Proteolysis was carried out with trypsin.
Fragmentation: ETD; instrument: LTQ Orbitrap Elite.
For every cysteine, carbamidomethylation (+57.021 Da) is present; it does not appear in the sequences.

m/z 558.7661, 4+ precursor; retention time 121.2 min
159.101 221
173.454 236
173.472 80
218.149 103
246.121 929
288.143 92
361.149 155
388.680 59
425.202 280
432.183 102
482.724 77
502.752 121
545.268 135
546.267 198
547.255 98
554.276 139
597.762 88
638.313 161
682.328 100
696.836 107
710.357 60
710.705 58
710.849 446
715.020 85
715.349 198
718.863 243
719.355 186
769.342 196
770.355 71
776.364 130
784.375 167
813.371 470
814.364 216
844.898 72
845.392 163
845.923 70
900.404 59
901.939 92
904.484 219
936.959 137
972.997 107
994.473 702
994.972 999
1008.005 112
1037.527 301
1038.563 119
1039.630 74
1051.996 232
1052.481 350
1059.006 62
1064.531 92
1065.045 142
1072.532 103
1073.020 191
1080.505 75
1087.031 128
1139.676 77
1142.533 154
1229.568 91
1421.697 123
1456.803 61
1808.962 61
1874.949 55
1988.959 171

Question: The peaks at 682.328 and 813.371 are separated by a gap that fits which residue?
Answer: The gap comes to 131.043. The residue that fits is methionine (M), residue mass 131.040.

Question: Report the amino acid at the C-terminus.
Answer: It is lysine (K).

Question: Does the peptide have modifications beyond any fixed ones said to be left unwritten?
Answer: Nope.

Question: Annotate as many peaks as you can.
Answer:
246.121 → c2
361.149 → c3
432.183 → c4
502.752 → z8++
545.268 → c5
546.267 → z9++
682.328 → c6
710.849 → z12++
776.364 → z13++
813.371 → c7
844.898 → z14++
900.404 → c8
936.959 → z16++
994.473 → c17++
994.972 → c17++ M+1
1051.996 → c18++
1142.533 → c10
1229.568 → c11
1421.697 → z12+H
1988.959 → z17+H

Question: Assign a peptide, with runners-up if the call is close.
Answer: NNDALHMSLESLICESRDK
P(correct): 99%
Other candidates: none in contention

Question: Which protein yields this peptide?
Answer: Unconventional myosin-VI (Myo6, Q64331), residues 597 to 615.